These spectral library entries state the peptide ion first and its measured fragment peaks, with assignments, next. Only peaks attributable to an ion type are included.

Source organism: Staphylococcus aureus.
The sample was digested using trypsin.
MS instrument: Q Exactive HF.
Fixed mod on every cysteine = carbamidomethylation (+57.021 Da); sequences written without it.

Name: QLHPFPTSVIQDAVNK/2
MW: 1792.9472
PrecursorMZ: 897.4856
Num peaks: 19
129.1025 81 y_1-H2O
130.0864 32 y_1-NH3
147.1129 56 y_1
224.1396 26 b_2-H2O
242.1501 18 b_2
244.1288 19 y_2-NH3
261.1559 71 y_2
315.1317 22 int. QDA
357.1763 21 int. IQD
360.2237 17 y_3
361.1982 56 b_3-H2O
362.1824 38 b_3-NH3
379.2088 100 b_3
385.2087 21 int. PTSV
431.2620 23 y_4
787.4313 17 y_7
1007.5342 18 b_9
1171.6332 33 y_11
1415.7505 37 y_13
Confidence in the match: fairly confident, 90%

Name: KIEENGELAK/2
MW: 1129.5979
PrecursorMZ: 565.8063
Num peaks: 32
84.0451 2 E-H2O immonium
84.0814 100 K-NH3 immonium
86.0971 20 L/I immonium
101.1078 8 a_1
102.0555 5 E immonium
129.1026 95 y_1-H2O
130.0865 17 y_1-NH3
147.1130 24 y_1
200.1395 3 y_2-H2O
214.1916 4 a_2
218.1502 16 y_2
224.1760 5 b_2-H2O
225.1597 2 b_2-NH3
242.1866 4 b_2
300.1551 2 int. GEL
301.1144 6 int. ENG
331.2342 12 y_3
353.2187 2 b_3-H2O
371.2292 2 b_3
414.1989 2 int. NGEL
430.1574 3 int. EENG
517.2986 6 y_5
557.2946 2 prec-NH3^2+
631.3414 7 y_6
671.3338 2 b_6
760.3849 6 y_7
783.3529 3 b_7-NH3
800.3780 7 b_7
871.4156 4 y_8-H2O
889.4268 20 y_8
913.4650 2 b_8
1002.5103 9 y_9
Confidence in the match: confident, 99%